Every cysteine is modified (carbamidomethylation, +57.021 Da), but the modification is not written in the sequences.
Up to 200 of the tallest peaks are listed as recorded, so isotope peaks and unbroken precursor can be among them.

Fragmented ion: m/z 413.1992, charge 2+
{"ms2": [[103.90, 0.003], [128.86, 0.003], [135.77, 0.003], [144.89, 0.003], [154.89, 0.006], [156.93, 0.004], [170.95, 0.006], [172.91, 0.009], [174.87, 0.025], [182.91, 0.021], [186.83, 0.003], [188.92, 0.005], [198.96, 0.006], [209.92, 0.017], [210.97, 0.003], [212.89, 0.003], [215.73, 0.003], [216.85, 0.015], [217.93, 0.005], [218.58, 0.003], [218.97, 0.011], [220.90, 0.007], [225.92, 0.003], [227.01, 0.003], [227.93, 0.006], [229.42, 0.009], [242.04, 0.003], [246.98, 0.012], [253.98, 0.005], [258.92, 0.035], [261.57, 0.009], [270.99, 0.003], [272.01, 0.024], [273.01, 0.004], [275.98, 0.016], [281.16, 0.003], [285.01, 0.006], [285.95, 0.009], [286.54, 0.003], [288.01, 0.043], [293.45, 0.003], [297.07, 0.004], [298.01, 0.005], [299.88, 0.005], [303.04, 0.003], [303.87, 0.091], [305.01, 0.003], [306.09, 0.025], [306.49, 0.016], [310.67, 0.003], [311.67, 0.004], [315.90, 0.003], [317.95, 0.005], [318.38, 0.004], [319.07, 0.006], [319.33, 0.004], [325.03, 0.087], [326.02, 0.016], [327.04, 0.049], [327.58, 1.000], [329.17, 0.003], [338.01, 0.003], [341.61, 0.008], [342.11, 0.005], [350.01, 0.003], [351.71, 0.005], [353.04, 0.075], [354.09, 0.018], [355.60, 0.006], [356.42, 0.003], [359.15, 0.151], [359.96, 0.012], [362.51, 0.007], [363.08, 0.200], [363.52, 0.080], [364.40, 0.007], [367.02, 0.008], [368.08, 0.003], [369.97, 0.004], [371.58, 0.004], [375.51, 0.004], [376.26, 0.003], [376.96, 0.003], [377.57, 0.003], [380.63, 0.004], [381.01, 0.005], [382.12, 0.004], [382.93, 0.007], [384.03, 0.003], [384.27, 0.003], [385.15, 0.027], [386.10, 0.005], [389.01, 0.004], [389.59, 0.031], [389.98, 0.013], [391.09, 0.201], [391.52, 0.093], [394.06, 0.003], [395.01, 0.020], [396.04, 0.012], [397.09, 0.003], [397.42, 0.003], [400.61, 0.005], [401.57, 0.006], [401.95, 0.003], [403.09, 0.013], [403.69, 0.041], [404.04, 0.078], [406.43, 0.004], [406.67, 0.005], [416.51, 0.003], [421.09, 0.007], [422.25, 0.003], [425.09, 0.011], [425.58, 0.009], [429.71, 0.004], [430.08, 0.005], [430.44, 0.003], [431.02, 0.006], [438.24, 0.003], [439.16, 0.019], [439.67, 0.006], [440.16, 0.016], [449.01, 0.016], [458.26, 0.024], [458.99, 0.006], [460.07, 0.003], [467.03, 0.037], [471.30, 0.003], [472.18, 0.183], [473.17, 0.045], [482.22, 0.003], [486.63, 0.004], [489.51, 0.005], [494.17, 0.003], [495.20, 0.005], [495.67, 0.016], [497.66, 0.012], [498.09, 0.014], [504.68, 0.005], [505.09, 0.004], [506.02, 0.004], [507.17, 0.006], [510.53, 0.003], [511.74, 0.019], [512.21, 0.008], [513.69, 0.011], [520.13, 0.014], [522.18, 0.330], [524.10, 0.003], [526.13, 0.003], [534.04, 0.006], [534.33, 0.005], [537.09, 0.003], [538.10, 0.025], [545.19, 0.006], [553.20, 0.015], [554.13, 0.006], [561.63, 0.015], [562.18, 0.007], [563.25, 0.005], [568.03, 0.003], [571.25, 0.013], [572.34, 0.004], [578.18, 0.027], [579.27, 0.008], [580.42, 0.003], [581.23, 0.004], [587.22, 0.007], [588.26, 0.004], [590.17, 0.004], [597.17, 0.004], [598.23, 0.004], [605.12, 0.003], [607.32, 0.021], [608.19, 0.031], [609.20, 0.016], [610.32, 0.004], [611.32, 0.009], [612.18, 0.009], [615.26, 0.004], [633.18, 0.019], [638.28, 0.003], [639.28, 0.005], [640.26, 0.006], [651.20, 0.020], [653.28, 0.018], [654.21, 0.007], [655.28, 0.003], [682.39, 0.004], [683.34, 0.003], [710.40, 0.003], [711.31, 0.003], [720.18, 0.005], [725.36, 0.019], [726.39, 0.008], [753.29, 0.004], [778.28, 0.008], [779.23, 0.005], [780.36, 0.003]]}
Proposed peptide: DGMYAIR (0.99)
Elemental formula: C35H56N10O11S; Monoisotopic mass: 824.3851 Da; Mass error: -1.5 ppm; Share of listed intensity explained: 42%; Order taken from the database: D1-G2
Explained peaks: y1 (174.87), y2 (288.01), b3 (303.87), y5^2+ (327.58), y3 (359.15), y3 isotope (359.96), prec-18^2+ (404.04), b4 (467.03), y4 (522.18), b5 (538.10)

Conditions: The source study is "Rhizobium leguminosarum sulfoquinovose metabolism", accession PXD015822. Organism of origin: Rhizobium cf. leguminosarum. Conditions of this sample: material: whole cell lysate; treatment: sulfoquinovose. Digestion was done with trypsin. Mass spectrometer LTQ Orbitrap Elite, fragmentation CID. Fragment tolerance: 0.5 m/z.